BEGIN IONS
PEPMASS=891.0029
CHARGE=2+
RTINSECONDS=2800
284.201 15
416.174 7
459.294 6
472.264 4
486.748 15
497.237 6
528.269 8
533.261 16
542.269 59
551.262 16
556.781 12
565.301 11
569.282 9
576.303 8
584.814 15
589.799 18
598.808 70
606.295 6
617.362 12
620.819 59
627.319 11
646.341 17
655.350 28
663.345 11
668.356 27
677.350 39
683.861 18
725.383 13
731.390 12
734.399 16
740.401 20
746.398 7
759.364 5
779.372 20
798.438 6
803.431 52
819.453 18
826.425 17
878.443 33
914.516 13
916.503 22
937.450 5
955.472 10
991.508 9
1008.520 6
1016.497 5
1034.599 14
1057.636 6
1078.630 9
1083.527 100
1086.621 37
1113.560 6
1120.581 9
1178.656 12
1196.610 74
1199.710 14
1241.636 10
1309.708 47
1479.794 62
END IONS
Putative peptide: LGHNFVGTEQILLGLIG
Estimated confidence: 99%
Modified residues: none
Elemental formula: C82H133N21O23
Calculated mass: 1779.9883 Da
Explained intensity: 51%
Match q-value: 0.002
Precursor neutral mass: 1779.991 Da
Fragment matches: 1083.53 b_10 | 1196.61 b_11 | 598.81 b_11 2+ | 1479.79 b_14 | 542.27 b_10 2+ | 1309.71 b_12 | 655.35 b_12 2+ | 668.36 b_6 | 740.40 b_14 2+ | 589.80 b_11-H2O 2+ | 646.34 b_12-H2O 2+ | 826.43 b_8 | 533.26 b_10-H2O 2+ | 284.20 y_3-H2O | 725.38 b_7 | 731.39 b_14-H2O 2+ | 955.47 b_9 | 569.28 b_5 | 937.45 b_9-H2O

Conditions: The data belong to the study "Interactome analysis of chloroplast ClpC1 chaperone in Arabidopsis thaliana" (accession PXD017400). Taxonomy: Arabidopsis thaliana. Sample details: material: rosette leaf, StrepTactin affinity eluate. Digestion enzyme: trypsin. Spectrometer: Q Exactive.